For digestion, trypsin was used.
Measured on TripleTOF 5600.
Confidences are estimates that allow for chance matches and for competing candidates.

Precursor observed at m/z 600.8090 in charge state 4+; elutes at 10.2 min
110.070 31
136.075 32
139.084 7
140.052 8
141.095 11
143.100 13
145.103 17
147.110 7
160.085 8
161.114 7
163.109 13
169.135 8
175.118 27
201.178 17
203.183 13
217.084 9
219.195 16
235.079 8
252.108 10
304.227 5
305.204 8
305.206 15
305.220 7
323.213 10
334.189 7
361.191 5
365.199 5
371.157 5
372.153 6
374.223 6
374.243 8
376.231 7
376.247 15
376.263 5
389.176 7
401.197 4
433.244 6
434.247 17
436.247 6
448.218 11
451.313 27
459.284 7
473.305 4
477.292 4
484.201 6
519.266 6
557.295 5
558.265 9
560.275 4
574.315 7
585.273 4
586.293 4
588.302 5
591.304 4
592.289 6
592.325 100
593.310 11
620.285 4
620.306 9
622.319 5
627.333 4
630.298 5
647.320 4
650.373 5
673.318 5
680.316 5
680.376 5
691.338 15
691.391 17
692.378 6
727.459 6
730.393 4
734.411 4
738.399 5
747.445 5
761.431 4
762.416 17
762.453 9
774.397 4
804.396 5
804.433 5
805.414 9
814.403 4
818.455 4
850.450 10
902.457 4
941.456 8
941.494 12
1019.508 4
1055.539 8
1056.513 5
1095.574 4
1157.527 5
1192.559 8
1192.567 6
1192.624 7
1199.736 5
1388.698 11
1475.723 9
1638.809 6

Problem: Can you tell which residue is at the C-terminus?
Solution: R = arginine.

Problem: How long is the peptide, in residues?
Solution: Residue count: 20.

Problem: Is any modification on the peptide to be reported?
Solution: Yes, the peptide bears an iTRAQ 8-plex tag on the N-terminus.

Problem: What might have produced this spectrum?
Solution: [iTRAQ8plex]-ATDVAYSPVHNHLATASADR (0.99)

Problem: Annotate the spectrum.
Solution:
imm(H) 110.070
imm(Y) 136.075
y1+ 175.118
int. PVH 334.189
b1+ 376.247
y4+ 448.218
b2-H2O+ 459.284
b2+ 477.292
y10-H2O++ 519.266
b3-H2O+ 574.315
b3+ 592.325
y6+ 620.306
y7-H2O+ 673.318
y7+ 691.338
b4+ 691.391
b5+ 762.416
y8+ 804.433
y9+ 941.494
y10+ 1055.539
y11+ 1192.567
y13+ 1388.698
y14+ 1475.723
y15+ 1638.809

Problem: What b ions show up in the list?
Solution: b1, b2, b3, b4 and b5.